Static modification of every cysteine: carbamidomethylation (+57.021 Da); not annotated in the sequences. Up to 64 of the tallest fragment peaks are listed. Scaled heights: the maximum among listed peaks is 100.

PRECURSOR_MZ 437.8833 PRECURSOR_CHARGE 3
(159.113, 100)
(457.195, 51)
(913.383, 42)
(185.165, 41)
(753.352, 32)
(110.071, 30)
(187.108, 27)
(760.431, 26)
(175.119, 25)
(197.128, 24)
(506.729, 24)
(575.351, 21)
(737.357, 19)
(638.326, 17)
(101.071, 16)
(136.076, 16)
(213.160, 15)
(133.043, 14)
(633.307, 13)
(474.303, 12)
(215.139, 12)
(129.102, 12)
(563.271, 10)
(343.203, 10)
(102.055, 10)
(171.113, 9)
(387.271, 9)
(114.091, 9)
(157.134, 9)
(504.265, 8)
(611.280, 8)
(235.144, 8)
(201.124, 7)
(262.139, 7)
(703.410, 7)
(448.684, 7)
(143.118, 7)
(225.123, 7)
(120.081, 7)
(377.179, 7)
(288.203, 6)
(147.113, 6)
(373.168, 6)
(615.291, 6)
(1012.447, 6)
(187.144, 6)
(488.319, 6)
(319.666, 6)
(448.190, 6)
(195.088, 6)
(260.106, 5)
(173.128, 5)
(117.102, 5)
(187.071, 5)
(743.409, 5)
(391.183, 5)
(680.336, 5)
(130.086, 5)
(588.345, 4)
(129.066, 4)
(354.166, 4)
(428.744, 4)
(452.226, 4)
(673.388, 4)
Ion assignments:
175.119	y1
638.326	y5
319.666	y5++
753.352	y6
377.179	y6++
913.383	y7
457.195	y7++
1012.447	y8
506.729	y8++
563.271	y9++
187.108	b2
448.190	y7-H2O++
448.684	y7-NH3++
159.113	a2
185.165	int(VI-CO)
213.160	int(VI)
260.106	int(VC)
133.043	immonium C(cam)
136.076	immonium Y
Interpretation: SVIVCN[+0.9840]GYKDR (near certain)
Error: -0.6 ppm; Explained intensity: 52%; Cleavages seen: 6 of 10; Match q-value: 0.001; Measured neutral mass: 1310.628 Da; Residues whose order the peaks leave open: S1-V2, G7-D10

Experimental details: The peptides result from digestion with trypsin. Recorded with HCD fragmentation (instrument: Orbitrap Exploris 480).